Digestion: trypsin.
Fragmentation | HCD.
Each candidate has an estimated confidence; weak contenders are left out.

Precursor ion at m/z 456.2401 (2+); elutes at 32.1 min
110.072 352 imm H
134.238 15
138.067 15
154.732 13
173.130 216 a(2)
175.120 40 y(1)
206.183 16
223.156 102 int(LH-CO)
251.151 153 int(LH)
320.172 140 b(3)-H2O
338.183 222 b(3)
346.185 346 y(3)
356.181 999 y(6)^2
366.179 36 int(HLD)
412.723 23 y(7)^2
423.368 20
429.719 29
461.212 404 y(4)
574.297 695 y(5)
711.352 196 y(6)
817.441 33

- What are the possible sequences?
  SLHLDGNR (99%)